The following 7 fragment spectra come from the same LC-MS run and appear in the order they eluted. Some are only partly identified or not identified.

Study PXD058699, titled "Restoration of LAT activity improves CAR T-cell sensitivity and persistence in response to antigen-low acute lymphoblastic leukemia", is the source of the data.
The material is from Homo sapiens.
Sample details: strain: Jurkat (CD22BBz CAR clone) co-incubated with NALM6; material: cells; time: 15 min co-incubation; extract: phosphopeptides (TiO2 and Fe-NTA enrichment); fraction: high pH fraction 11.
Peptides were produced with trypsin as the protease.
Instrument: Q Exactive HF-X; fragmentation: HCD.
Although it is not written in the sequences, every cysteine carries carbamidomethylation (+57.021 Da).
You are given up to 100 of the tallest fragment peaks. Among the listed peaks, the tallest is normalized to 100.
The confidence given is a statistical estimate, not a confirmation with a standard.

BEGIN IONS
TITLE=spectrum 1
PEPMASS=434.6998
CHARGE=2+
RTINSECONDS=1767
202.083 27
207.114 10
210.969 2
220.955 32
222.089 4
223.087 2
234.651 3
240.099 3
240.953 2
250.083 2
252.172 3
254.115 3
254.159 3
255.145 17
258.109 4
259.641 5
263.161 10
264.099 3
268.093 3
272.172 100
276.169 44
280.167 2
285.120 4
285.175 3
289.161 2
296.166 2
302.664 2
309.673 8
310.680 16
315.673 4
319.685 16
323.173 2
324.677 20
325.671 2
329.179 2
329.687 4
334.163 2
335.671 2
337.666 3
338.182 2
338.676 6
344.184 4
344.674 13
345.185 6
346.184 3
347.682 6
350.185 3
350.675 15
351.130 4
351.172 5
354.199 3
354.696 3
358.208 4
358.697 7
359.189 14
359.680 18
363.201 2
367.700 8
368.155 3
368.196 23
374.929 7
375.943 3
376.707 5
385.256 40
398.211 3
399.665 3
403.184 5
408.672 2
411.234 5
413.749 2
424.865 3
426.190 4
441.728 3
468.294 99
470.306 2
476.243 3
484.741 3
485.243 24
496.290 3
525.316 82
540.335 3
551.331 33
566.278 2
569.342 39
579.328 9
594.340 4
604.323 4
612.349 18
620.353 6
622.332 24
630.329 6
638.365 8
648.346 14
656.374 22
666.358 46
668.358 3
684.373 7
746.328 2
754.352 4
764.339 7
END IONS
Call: NSTT[Phospho]LPR
Probability correct: 98%
Precursor error: -0.1 ppm; Source protein: Vasodilator-stimulated phosphoprotein (VASP, P50552); Position in protein: 313-319; Protein's organism: Homo sapiens
Fragment assignments: {"b2": 202.083, "y4-H3PO4++": 234.651, "y2-H2O": 254.159, "y2-NH3": 255.145, "y2": 272.172, "b3-H2O": 285.120, "y5-H3PO4++": 285.175, "y5++": 334.163, "y3": 385.256, "precursor-NH3++": 426.190, "y4-H3PO4": 468.294, "y5-H3PO4": 569.342, "y6-H3PO4": 656.374, "y6": 754.352}

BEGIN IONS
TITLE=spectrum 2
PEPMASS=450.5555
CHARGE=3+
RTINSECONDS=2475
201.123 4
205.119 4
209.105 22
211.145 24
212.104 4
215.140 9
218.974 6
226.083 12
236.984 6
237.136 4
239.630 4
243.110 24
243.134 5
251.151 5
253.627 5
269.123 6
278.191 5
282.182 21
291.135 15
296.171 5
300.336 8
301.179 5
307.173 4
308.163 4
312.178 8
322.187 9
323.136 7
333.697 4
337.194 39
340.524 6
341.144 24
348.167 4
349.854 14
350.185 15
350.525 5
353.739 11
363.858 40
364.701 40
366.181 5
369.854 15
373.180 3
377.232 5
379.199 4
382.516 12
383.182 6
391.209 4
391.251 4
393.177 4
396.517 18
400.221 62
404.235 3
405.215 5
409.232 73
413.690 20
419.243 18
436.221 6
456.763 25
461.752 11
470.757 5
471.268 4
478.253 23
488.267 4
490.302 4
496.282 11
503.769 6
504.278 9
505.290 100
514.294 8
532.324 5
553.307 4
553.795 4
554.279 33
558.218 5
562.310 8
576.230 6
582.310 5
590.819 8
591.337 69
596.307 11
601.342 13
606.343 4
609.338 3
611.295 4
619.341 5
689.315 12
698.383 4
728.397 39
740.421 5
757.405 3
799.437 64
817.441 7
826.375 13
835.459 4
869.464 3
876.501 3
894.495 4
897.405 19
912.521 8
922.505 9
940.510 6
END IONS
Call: AGNPIAHIS[Phospho]PHR
Probability correct: 99%
Precursor error: +3.4 ppm; Source protein: Mitogen-activated protein kinase kinase kinase kinase 1 (MAP4K1, Q92918); Position in protein: 578-589; Protein's organism: Homo sapiens
Fragment assignments: {"y3++": 205.119, "AH internal": 209.105, "PI internal": 211.145, "NP internal": 212.104, "b3-NH3": 226.083, "y4-H3PO4++": 239.630, "b3": 243.110, "HI internal": 251.151, "GNP internal": 269.123, "PIA internal": 282.182, "y5-H3PO4++": 296.171, "y2": 312.178, "IAH internal": 322.187, "b4-NH3": 323.136, "y6-H3PO4++": 364.701, "y9+++": 369.854, "b8-NH3++": 379.199, "y7-H3PO4++": 400.221, "y3": 409.232, "y6++": 413.690, "PIAH internal": 419.243, "b5-NH3": 436.221, "y8-H3PO4++": 456.763, "b10-H3PO4++": 470.757, "y4-H3PO4": 478.253, "y9-H3PO4++": 505.290, "PIAHI internal": 532.324, "y9++": 554.279, "y4-H2O": 558.218, "y10-H3PO4++": 562.310, "y4": 576.230, "y11-H3PO4++": 590.819, "y5-H3PO4": 591.337, "y10++": 611.295, "y5": 689.315, "y6-H3PO4": 728.397, "b8-NH3": 757.405, "y7-H3PO4": 799.437, "y6": 826.375, "y7": 897.405, "y8-H3PO4": 912.521, "b10-H3PO4": 940.510}

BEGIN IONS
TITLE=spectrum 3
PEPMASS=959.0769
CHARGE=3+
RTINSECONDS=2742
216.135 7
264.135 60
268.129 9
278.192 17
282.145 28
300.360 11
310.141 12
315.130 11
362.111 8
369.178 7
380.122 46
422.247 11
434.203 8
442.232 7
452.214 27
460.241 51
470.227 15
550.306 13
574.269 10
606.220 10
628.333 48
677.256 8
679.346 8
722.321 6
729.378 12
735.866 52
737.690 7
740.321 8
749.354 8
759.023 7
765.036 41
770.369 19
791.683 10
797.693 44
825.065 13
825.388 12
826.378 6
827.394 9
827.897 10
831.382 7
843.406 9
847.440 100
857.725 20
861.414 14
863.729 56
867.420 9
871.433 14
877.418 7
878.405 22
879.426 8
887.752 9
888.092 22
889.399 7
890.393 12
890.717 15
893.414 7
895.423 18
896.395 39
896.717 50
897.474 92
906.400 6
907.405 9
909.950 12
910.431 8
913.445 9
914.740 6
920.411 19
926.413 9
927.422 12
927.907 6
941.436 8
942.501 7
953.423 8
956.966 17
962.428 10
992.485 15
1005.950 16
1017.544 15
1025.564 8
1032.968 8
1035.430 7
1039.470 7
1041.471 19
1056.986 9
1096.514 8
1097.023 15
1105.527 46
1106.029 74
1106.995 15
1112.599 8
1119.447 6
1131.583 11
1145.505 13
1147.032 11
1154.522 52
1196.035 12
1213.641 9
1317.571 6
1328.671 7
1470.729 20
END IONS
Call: TSPTT[Phospho]PEASATNS[Phospho]PCTSKPATPAPSEK
Probability correct: 65%
Also possible: TS[Phospho]PTTPEASATNS[Phospho]PCTSKPATPAPSEK (25%)
The site of the modification is ambiguous.
Source protein: Chromodomain-helicase-DNA-binding protein 3 (CHD3, Q12873); Position in protein: 1537-1563; Protein's organism: Homo sapiens
Fragment assignments under the best match: {"b3-H2O": 268.129, "PTT[Phospho]-H2O internal": 362.111, "b4-H2O": 369.178, "PTT[Phospho] internal": 380.122, "y4-H2O": 442.232, "y4": 460.241, "b5-H3PO4": 470.227, "PCTSK internal": 574.269, "PTT[Phospho]PE internal": 606.220, "y6": 628.333, "PTT[Phospho]PEA internal": 677.256, "y7": 729.378, "y14++": 735.866, "y15-H3PO4++": 770.369, "y16-H3PO4++": 827.394, "y16-H3PO4++ 13C": 827.897, "y9": 897.474, "y18-H3PO4++": 913.445, "precursor-H3PO4+++": 926.413, "y18-H2O++": 953.423, "y19-H3PO4++": 956.966, "y18++": 962.428, "y20-H3PO4++": 992.485, "y19++": 1005.950, "y10": 1025.564, "y20-NH3++": 1032.968, "y20++": 1041.471, "y21-H3PO4++": 1056.986, "y22-H3PO4++": 1105.527, "y22-H3PO4++ 13C": 1106.029, "y11": 1112.599, "y22-H2O++": 1145.505, "y22++": 1154.522, "y23-H3PO4++": 1196.035, "y12": 1213.641, "y14": 1470.729}

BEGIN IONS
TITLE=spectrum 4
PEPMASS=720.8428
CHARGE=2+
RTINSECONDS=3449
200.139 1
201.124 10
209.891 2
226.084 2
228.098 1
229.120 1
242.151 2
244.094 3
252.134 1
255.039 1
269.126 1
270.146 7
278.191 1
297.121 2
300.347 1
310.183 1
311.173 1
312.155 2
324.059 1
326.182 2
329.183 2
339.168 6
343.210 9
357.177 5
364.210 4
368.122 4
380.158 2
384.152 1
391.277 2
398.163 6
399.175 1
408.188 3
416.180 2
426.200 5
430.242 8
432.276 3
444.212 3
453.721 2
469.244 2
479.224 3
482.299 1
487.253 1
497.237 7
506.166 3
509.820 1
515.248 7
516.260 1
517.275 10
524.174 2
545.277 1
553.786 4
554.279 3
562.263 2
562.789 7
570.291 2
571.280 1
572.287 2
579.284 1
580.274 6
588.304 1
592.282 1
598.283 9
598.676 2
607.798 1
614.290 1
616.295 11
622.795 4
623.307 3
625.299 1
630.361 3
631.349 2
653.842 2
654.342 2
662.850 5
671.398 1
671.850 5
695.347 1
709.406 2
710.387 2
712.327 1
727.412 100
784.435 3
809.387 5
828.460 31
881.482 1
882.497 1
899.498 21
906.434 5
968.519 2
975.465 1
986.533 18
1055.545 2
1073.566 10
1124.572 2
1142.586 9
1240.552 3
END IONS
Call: SLS[Phospho]SSATPLSSPAR
Probability correct: 95%
Precursor error: +3.7 ppm; Source protein: Proline-rich protein 36 (PRR36, Q9H6K5); Position in protein: 241-254; Protein's organism: Homo sapiens
Fragment assignments: {"b2": 201.124, "S[Phospho]S internal": 255.039, "b3-H3PO4": 270.146, "y3-NH3": 326.182, "y3": 343.210, "b4-H3PO4": 357.177, "y7++": 364.210, "b3": 368.122, "y4": 430.242, "b5-H3PO4": 444.212, "b6-H3PO4": 515.248, "y5": 517.275, "b5-H2O": 524.174, "b7-H3PO4": 616.295, "y6": 630.361, "precursor-H3PO4++": 671.850, "y7-H2O": 709.406, "y7-NH3": 710.387, "precursor-NH3++": 712.327, "y7": 727.412, "y8": 828.460, "y9-H2O": 881.482, "y9": 899.498, "y10-H2O": 968.519, "y10": 986.533, "y11-H2O": 1055.545, "y11": 1073.566, "y12-H3PO4": 1142.586, "y12": 1240.552}

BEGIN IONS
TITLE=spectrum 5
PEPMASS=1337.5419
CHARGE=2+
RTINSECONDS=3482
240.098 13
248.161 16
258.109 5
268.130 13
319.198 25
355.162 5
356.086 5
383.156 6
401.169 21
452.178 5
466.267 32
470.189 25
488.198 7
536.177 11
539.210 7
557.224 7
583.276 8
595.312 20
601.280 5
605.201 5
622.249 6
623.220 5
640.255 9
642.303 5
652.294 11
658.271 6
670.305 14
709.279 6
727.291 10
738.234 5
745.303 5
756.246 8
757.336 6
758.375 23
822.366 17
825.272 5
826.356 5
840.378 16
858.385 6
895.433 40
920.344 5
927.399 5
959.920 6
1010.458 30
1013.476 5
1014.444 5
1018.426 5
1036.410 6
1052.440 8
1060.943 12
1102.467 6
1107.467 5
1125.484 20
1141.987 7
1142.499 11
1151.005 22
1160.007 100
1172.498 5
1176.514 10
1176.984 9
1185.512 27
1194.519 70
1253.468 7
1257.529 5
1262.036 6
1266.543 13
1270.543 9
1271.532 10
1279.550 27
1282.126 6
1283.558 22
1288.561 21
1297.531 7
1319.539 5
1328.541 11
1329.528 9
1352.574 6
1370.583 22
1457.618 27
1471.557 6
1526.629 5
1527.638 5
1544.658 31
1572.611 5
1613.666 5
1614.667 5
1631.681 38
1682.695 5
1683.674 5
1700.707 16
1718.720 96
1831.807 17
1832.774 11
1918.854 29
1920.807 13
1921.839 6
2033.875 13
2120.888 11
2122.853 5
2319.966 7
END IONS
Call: STS[Phospho]PTSDSISSSSSSADDHYEFATK
Probability correct: 95%
Precursor error: +3.3 ppm; Source protein: Forkhead box protein N3 (FOXN3, O00409); Position in protein: 347-371; Protein's organism: Homo sapiens
Fragment assignments: {"y2": 248.161, "b3-H3PO4": 258.109, "y3": 319.198, "b4-H3PO4": 355.162, "b3": 356.086, "PTSD internal": 401.169, "y4": 466.267, "PTSDS internal": 488.198, "b5-H2O": 536.177, "y5": 595.312, "PTSDSI internal": 601.280, "b7-H3PO4": 658.271, "b7-H2O": 738.234, "b8-H3PO4": 745.303, "b7": 756.246, "y6": 758.375, "b8-H2O": 825.272, "b9-H3PO4": 858.385, "y7": 895.433, "y18++": 959.920, "y8": 1010.458, "y20-NH3++": 1052.440, "y20++": 1060.943, "y21-H2O++": 1102.467, "y9-H2O": 1107.467, "y9": 1125.484, "y22-H2O++": 1151.005, "y22++": 1160.007, "y23-H3PO4++": 1194.519, "y11-NH3": 1266.543, "y11": 1283.558, "precursor-H3PO4++": 1288.561, "precursor-H2O++": 1328.541, "y12-H2O": 1352.574, "y12": 1370.583, "y13": 1457.618, "y14-H2O": 1526.629, "y14-NH3": 1527.638, "y14": 1544.658, "y15-H2O": 1613.666, "y15-NH3": 1614.667, "y15": 1631.681, "y16-H2O": 1700.707, "y16": 1718.720, "y17": 1831.807, "y18": 1918.854, "y19": 2033.875, "y20": 2120.888}

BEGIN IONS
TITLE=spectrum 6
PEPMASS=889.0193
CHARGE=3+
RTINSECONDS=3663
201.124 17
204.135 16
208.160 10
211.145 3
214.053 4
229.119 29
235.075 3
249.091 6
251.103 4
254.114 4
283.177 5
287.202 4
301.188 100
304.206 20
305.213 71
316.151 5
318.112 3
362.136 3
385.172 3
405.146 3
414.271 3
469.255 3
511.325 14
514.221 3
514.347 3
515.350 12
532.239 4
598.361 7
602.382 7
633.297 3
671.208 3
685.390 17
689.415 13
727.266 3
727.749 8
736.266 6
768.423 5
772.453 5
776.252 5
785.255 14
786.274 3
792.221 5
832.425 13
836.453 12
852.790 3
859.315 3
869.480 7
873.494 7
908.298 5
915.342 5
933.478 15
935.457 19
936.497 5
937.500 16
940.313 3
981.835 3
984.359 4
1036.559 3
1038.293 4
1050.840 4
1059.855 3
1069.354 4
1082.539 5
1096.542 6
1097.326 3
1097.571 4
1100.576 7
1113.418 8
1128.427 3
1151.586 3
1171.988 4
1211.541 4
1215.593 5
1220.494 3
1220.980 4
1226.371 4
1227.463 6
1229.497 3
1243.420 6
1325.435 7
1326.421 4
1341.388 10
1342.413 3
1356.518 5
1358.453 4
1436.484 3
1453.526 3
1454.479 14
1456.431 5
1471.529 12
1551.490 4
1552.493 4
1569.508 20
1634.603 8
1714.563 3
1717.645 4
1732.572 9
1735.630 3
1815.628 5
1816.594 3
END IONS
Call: LDSSEMDHS[Phospho]ENEDYTM[Oxidation]SSPLPGK
Probability correct: 80%
Also possible: LDSS[Phospho]EMDHSENEDYTM[Oxidation]SSPLPGK (15%)
The site of the modification is ambiguous.
Source protein: Sister chromatid cohesion protein PDS5 homolog B (PDS5B, Q9NTI5); Position in protein: 1174-1196; Protein's organism: Homo sapiens
Fragment assignments under the best match: {"a2": 201.124, "y2": 204.135, "PL internal": 211.145, "b2": 229.119, "M[Oxidation]S internal": 235.075, "TM[Oxidation] internal": 249.091, "y3-H2O": 283.177, "y3": 301.188, "b3": 316.151, "b4-H2O": 385.172, "y4": 414.271, "y5": 511.325, "b5-H2O": 514.221, "y6": 598.361, "y7": 685.390, "b12++": 727.749, "b13-H3PO4++": 736.266, "y8-CH4SO": 768.423, "b13-H2O++": 776.252, "b13++": 785.255, "y8": 832.425, "y9-CH4SO": 869.480, "y9": 933.478, "b16-H2O++": 981.835, "b18-NH3++": 1069.354, "y10": 1096.542, "b10-H3PO4": 1113.418, "b11-H3PO4": 1227.463, "b11": 1325.435, "b12": 1454.479, "b13-H3PO4": 1471.529, "b13-H2O": 1551.490, "b13-NH3": 1552.493, "b13": 1569.508, "b14-H3PO4": 1634.603, "b14-H2O": 1714.563, "b14": 1732.572, "b15-H3PO4": 1735.630, "b15-NH3": 1816.594}

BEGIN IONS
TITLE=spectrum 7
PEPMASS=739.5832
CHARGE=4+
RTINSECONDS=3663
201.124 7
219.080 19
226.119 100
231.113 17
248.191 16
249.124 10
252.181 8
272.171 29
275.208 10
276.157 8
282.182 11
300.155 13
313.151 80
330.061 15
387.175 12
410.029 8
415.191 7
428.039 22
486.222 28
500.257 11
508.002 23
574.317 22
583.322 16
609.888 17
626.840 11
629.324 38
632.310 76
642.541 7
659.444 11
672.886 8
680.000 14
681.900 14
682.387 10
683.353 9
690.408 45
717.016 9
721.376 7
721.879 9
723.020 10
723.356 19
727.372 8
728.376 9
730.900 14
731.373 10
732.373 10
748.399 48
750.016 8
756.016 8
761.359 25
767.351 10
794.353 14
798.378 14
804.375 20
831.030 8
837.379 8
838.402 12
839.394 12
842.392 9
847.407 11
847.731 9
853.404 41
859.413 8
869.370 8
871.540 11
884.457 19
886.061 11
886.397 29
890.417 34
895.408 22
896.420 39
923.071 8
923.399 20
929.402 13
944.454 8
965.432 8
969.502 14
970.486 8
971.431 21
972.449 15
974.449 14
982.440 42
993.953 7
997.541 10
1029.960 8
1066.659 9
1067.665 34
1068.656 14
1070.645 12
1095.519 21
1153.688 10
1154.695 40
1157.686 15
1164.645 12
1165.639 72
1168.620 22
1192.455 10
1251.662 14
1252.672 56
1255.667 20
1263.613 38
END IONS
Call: GIEFEDES[Phospho]SDRDARPALETQPQQEK
Probability correct: 40%
Also possible: GIEFEDESS[Phospho]DRDARPALETQPQQEK (20%); none of these (40%)
The site of the modification is ambiguous.
Fragment assignments under the best match: {"y2": 276.157, "b3": 300.155, "y5": 629.324, "y13++": 748.399, "y22+++": 886.061, "y22+++ 13C": 886.397}